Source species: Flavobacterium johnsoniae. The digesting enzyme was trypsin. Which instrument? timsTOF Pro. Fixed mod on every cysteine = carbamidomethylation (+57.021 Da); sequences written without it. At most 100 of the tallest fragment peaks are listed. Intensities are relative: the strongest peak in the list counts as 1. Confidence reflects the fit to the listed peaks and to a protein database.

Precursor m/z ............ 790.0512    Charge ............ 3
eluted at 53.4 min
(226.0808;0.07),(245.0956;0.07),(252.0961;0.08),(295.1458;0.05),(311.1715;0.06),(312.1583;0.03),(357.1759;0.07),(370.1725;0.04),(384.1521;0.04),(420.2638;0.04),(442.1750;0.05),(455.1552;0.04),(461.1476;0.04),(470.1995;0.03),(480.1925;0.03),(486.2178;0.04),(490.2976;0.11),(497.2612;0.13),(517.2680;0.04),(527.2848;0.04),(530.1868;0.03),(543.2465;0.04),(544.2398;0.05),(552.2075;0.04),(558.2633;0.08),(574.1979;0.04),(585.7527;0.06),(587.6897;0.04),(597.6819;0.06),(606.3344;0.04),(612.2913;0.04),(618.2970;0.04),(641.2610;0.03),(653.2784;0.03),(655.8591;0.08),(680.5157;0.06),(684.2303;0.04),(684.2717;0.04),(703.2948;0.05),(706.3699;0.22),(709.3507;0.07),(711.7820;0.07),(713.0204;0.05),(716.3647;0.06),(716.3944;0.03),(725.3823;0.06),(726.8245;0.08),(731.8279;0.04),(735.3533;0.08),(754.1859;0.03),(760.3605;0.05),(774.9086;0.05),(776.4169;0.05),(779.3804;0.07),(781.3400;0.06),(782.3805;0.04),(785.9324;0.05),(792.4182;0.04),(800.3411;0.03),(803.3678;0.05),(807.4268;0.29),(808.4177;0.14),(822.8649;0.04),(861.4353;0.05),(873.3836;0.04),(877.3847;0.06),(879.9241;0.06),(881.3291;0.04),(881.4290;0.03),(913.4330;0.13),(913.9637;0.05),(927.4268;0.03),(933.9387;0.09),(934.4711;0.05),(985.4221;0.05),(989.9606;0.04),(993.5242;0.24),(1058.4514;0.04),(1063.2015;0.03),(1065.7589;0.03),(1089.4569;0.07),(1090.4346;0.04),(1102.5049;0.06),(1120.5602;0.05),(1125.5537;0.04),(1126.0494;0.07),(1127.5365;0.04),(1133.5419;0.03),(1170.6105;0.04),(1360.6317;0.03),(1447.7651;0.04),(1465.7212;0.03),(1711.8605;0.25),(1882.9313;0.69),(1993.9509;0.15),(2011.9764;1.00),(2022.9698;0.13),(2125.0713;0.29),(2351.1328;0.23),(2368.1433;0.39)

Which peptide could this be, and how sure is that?
ENIEGNYTHFGISVTTDASGKK
Certainty: 99%
Could also be: none found

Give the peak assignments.
b2-H2O+ at 226.0808 | b3+ at 357.1759 | b4+ at 486.2178 | y5+ at 490.2976 | y10++ at 497.2612 | b5+ at 543.2465 | y13++ at 655.8591 | y7+ at 706.3699 | b13++ at 731.8279 | y15++ at 774.9086 | y8+ at 807.4268 | y10+ at 993.5242 | b9+ at 1058.4514 | b21-H2O++ at 1102.5049 | y14+ at 1447.7651 | y16+ at 1711.8605 | y18+ at 1882.9313 | y19-H2O+ at 1993.9509 | y19+ at 2011.9764 | y20+ at 2125.0713 | precursor+ at 2368.1433

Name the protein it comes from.
Uncharacterized conserved protein YkwD, contains CAP (CSP/antigen 5/PR1) domain (SAMN05444388_10210, A0A1M6XVB7), residues 136 to 157.

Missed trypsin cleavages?
Missed sites: 1, after K21.